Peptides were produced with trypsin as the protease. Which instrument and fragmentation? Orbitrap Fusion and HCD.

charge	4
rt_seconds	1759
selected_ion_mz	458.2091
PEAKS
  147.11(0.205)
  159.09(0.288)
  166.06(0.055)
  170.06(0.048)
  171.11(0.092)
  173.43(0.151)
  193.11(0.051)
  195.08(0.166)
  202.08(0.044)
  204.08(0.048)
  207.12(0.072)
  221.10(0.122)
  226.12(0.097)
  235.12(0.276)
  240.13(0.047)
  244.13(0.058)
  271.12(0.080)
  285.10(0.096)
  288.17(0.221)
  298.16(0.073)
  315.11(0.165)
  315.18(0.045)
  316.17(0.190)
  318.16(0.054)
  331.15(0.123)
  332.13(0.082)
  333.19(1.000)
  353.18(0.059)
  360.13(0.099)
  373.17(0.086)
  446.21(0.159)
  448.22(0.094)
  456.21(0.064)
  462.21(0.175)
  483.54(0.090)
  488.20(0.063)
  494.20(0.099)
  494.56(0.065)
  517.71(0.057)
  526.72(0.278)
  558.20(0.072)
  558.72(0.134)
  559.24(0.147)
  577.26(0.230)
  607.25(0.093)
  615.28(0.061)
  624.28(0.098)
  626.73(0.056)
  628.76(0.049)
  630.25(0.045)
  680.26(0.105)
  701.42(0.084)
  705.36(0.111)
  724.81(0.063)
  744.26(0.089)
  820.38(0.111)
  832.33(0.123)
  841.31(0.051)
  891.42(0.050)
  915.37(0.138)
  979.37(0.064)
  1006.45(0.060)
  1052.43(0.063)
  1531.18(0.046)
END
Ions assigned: 147.11 y1 +K | 333.19 y2 +W | 448.22 y3 +D | 577.26 y4 +E | 705.36 y5 +K | 353.18 y5^2+ | 820.38 y6 +D | 891.42 y7 +A | 446.21 y7^2+ | 1006.45 y8 +D | 724.81 y12^2+ | 483.54 y12^3+ | 171.11 b2 +GL | 315.18 y2-H2O | 316.17 y2-NH3 | 373.17 internal DKE | 488.20 internal DKED | 159.09 imm(W)
Peptide matches:
  GLNPHM[Oxidation]GTDADKEDWK (99%)
PTMs: oxidation on M6; Precursor mass error: +1.2 ppm; Cleavages seen: 10 of 15; Order not shown by the fragments: G1-L2, N3-P4, H5-T8